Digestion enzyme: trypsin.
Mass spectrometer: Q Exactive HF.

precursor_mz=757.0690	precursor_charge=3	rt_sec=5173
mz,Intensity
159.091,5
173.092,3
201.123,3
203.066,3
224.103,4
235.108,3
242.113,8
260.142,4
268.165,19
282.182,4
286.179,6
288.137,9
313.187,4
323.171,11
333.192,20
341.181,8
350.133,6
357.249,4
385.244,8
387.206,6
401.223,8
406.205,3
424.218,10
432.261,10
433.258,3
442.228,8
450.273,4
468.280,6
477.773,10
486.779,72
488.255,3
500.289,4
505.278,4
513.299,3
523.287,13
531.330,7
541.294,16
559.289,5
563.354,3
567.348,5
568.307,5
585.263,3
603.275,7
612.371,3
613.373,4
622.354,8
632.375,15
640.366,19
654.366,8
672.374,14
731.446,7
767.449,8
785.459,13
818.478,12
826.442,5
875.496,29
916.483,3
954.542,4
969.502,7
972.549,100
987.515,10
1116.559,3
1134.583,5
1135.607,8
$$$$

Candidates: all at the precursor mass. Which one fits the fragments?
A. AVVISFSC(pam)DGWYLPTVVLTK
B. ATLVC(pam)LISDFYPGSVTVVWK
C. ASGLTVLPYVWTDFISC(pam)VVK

Candidate B. b and y ion matches: 0 for A, 19 for B and 0 for C.

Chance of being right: 0.99
Matched peaks: 159.091: imm(W), 173.092: b2, 201.123: int(IS), 203.066: int(SD), 224.103: int(PGS-H2O), 242.113: int(PGS), 260.142: int(C(pam)L-CO), 268.165: b3-H2O, 286.179: b3, 288.137: int(C(pam)L), 333.192: y2, 341.181: int(PGSV), 350.133: int(SDF), 357.249: a4, 385.244: b4, 387.206: int(LVC(pam)), 401.223: int(C(pam)LI), 432.261: y3, 442.228: int(PGSVT), 477.773: y9-H2O^2, 486.779: y9^2, 488.255: int(TLVC(pam)), 500.289: int(LVC(pam)L), 531.330: y4, 541.294: int(PGSVTV), 559.289: b5, 568.307: y10^2, 632.375: y5, 654.366: b6-H2O, 672.374: b6, 731.446: y6, 767.449: b7-H2O, 785.459: b7, 818.478: y7, 875.496: y8, 954.542: y9-H2O, 969.502: b9-H2O, 972.549: y9, 987.515: b9, 1134.583: b10, 1135.607: y10